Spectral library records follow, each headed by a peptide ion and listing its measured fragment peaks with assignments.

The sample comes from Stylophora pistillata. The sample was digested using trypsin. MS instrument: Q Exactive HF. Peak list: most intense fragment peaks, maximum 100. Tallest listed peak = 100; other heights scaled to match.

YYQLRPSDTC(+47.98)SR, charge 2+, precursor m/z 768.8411
| 101.071 | 3 | imm Q
| 102.055 | 3 |
| 136.076 | 15 | imm Y
| 157.108 | 3 | y1-18
| 158.092 | 3 | y1-17
| 175.119 | 92 | y1
| 214.294 | 15 |
| 244.140 | 3 | y2-18
| 245.125 | 3 | y2-17
| 262.151 | 100 | y2
| 262.166 | 4 |
| 299.138 | 23 | a2
| 327.134 | 3 | b2
| 381.223 | 3 |
| 398.250 | 7 | internal QLR
| 413.144 | 10 | y3
| 455.192 | 9 | b3
| 514.192 | 4 | y4
| 561.313 | 4 | internal YQLR
| 696.381 | 9 | a5
| 718.849 | 4 |
| 724.376 | 48 | b5
| 727.855 | 4 |
| 795.293 | 2 | y7-18
| 796.295 | 3 |
| 813.302 | 34 | y7
| 969.401 | 8 | y8
| 1023.488 | 14 | b8
| 1042.473 | 10 |
| 1082.487 | 12 | y9
| 1124.541 | 3 | b9
| 1149.560 | 3 |
| 1167.576 | 27 |
| 1193.551 | 9 |
| 1210.547 | 4 | y10
| 1280.595 | 4 |
Probability: 90%